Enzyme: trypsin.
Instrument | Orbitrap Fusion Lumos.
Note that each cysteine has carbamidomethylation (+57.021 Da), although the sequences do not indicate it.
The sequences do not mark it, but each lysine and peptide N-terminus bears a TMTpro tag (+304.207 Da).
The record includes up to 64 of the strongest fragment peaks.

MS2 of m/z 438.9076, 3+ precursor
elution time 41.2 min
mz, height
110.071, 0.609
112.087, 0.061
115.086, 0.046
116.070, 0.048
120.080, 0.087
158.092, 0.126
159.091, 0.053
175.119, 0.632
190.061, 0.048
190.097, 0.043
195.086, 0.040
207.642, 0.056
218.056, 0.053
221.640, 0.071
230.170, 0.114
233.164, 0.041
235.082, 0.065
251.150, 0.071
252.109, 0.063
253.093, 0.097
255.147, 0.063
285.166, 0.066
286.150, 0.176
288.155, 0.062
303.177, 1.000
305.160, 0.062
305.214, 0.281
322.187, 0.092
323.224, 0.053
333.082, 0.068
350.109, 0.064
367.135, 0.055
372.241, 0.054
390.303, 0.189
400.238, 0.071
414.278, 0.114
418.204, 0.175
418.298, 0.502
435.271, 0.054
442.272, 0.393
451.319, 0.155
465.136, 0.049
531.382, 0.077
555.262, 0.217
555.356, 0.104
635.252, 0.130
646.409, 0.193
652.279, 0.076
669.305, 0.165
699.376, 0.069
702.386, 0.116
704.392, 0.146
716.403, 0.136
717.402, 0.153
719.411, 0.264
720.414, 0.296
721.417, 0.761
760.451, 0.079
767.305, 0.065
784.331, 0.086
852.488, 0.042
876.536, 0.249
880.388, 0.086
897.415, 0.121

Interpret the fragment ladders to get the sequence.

For the precursor at m/z 438.9076 in charge state 3+, the neutral mass is 1313.701 Da.

y ladder as read from the C-terminus, with water plus a proton (19.018) as the base:
y1 175.119: +156.101 = R
y2 303.177: +128.058 = Q
y3 418.204: +115.027 = D
y4 555.262: +137.058 = H
y5 669.305: +114.043 = N
y6 784.331: +115.026 = D
y7 897.415: +113.084 = L/I
From: last y ion; to: whole peptide (MH+); difference: 417.29 = L/I with the terminal +304.21

b ions: N-terminus first, starting mass one proton (1.007):
b1 418.298: +417.291 = L/I with the terminal +304.21
b2 531.382: +113.084 = L/I
b3 646.409: +115.027 = D
b4 760.451: +114.042 = N

The matched peptide reads LLDNHDQR and has a calculated mass of 1313.701 Da. Caveat: nothing in these steps tells L from I.

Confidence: 99%
Annotated peaks: 110.071 immonium H, 112.087 immonium R-17, 158.092 y1-17, 175.119 y1, 252.109 int(NH), 253.093 int(HD), 285.166 y2-18, 286.150 y2-17, 303.177 y2, 305.214 whole tag, 367.135 int(DNH), 390.303 a1, 418.204 y3, 418.298 b1, 531.382 b2, 555.262 y4, 646.409 b3, 652.279 y5-17, 669.305 y5, 760.451 b4, 767.305 y6-17, 784.331 y6, 880.388 y7-17, 897.415 y7